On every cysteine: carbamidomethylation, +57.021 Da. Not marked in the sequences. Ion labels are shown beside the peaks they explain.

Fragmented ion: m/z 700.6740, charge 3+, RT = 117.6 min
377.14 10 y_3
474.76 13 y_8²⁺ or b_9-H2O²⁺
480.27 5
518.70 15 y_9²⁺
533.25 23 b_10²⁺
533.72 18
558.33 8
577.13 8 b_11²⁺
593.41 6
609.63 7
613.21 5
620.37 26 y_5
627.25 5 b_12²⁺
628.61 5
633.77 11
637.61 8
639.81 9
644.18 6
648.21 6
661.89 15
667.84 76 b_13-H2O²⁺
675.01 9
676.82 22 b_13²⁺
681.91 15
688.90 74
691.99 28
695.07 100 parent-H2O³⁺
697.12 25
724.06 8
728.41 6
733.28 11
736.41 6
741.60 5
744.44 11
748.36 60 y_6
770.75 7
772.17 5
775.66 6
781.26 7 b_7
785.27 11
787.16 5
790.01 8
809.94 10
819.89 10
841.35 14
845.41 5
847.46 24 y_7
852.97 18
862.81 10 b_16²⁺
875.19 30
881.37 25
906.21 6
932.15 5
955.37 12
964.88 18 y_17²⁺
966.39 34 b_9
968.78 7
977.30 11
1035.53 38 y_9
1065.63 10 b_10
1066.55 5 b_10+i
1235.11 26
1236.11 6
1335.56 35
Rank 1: TAFENAFNAVSTVQDQTEK, confident, 99%
Modifications: none
Molecular formula: C90H138N24O34
Monoisotopic mass: 2098.9807 Da
Precursor error: +9.2 ppm
Share of listed intensity explained: 47%

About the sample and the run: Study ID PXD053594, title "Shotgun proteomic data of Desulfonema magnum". Sample from Desulfonema magnum str. Montpellier. The sample: material: cells; medium: benzoate; extract: whole-cell lysate, in-solution tryptic digest (shotgun). The sample was digested using trypsin. Acquired on Bruker Daltonics amaZon series. MS2 resolution: low (0.5 m/z tolerance).